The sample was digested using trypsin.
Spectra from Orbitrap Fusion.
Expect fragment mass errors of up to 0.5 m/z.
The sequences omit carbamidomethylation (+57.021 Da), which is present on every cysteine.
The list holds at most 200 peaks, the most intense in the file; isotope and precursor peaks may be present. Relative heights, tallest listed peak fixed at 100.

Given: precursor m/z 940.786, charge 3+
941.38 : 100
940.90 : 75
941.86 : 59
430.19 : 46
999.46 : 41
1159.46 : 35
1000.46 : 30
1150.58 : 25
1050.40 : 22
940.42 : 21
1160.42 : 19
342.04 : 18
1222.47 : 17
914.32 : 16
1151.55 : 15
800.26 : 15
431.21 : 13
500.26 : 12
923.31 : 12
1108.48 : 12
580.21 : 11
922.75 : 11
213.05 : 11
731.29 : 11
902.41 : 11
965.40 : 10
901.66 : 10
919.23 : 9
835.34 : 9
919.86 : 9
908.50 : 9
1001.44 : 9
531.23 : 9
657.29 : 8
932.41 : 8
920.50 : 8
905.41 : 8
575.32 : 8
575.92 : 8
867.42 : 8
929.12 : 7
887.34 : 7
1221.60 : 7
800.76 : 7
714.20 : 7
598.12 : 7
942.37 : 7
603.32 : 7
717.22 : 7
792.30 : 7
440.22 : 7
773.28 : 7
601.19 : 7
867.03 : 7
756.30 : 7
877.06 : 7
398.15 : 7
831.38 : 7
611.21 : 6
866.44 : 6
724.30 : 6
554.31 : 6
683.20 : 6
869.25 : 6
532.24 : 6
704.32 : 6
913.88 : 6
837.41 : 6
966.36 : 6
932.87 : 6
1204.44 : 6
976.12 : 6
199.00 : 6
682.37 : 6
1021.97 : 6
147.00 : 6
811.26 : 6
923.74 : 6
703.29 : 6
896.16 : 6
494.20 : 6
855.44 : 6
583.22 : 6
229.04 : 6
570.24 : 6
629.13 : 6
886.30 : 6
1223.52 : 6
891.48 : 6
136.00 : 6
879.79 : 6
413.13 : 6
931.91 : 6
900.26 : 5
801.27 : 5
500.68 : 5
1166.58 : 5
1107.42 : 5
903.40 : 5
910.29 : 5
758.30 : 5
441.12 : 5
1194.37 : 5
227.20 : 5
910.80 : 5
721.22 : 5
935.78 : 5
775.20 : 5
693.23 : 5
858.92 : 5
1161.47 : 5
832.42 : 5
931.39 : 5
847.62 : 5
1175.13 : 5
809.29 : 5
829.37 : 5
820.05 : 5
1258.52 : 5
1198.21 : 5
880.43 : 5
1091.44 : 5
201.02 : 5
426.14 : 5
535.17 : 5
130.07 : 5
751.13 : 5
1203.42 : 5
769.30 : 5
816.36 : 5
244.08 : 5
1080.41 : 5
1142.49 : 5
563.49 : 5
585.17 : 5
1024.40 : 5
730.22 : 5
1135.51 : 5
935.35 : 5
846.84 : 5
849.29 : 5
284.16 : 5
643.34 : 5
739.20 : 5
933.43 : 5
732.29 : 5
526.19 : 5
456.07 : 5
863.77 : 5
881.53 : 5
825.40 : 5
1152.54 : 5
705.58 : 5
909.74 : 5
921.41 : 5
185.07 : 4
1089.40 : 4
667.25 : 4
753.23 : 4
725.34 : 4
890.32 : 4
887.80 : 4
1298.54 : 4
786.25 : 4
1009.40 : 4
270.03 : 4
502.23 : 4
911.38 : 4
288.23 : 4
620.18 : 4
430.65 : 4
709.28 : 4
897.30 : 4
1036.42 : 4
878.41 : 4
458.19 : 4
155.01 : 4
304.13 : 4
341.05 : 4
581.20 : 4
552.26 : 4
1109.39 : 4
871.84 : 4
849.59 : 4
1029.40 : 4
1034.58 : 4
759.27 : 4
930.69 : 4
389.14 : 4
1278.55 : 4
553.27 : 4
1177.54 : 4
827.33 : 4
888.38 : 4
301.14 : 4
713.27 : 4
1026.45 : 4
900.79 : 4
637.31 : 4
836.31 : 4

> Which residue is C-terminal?
Lysine, symbol K.

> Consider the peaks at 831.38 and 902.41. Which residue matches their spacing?
Gap: 71.03 | Match: alanine (A) | Residue mass: 71.04

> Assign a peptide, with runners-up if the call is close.
ILQGYQYVAANPDEVCPANWTPGEK (0.99)

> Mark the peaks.
136.00: imm Y | 147.00: y1 | 227.20: b2 | 430.19: y4 | 531.23: y5 | 575.32: b5 | 703.29: b6 | 800.26: y14 2+ | 831.38: y7 | 866.44: b7 | 902.41: y8 | 903.40: y8 M+1 | 965.40: b8 | 966.36: b8 M+1 | 999.46: y9 | 1000.46: y9 M+1 | 1159.46: y10 | 1160.42: y10 M+1 | 1221.60: b11 | 1258.52: y11

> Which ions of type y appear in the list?
y1, y4, y5, y7, y8, y9, y10, y11 and y14.

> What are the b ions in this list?
b2, b5, b6, b7, b8 and b11.

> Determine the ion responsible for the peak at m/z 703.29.
Peak m/z 703.29 -> b6: the first 6 residues (ILQGYQ), charge 1+.